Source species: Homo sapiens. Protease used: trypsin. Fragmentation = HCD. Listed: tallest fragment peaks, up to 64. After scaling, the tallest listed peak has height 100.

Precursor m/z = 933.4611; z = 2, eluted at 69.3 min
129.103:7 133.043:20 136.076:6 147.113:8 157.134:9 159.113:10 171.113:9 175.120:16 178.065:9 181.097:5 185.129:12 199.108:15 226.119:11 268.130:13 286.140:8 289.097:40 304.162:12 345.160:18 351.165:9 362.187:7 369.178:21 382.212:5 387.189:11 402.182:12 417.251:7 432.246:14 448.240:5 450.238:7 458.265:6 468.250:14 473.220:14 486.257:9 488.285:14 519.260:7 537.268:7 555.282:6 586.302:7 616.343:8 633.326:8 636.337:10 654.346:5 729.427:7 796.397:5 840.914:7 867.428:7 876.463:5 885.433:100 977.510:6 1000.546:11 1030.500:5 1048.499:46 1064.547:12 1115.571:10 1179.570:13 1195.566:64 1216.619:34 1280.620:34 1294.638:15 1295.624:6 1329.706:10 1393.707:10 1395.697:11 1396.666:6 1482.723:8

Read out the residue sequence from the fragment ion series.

Neutral precursor mass: 1864.908 Da, from m/z 933.4611 at charge 2+.

y ions, from the C-terminus, starting at water plus a proton (19.018):
y1 175.120: +156.102 = R
y2 304.162: +129.042 = E
y3 417.251: +113.089 = L/I
y4 488.285: +71.034 = A
y5 616.343: +128.058 = Q
y6 729.427: +113.084 = L/I
y7 876.463: +147.036 = M(+15.99)
y8 977.510: +101.047 = T
y9 1064.547: +87.037 = S
y10 1179.570: +115.023 = D
y11 1280.620: +101.050 = T
y12 1393.707: +113.087 = L/I
Taking the last y ion from MH+ leaves 472.21 = residues left unassigned

b series (read from the N-terminus; start 1.007, a proton):
b2 185.129: +184.122 = possibly A + L/I
b3 345.160: +160.031 = C(+57.02)
b4 473.220: +128.060 = Q
b5 586.302: +113.082 = L/I

Reading, N- to C-terminus: <184.122>C[+57.0215]QLTDSTM[+15.9949]LQALER (unresolved stretches are given as masses). I and L are not distinguished.

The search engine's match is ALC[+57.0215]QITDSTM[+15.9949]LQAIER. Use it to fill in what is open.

The gap of 184.122 is AL, calculated 184.121.
Whole peptide: calculated 1864.902 Da, measured 1864.908.

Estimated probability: 0.99
Matched peaks:
133.043 immonium C(cam)
157.134 a2
175.120 y1
185.129 b2
304.162 y2
345.160 b3
402.182 internal LC[+57.0215]Q
417.251 y3
473.220 b4
488.285 y4
586.302 b5
616.343 y5
729.427 y6
876.463 y7
977.510 y8
1000.546 y9-CH4SO
1064.547 y9
1115.571 y10-CH4SO
1179.570 y10
1216.619 y11-CH4SO
1280.620 y11
1329.706 y12-CH4SO
1393.707 y12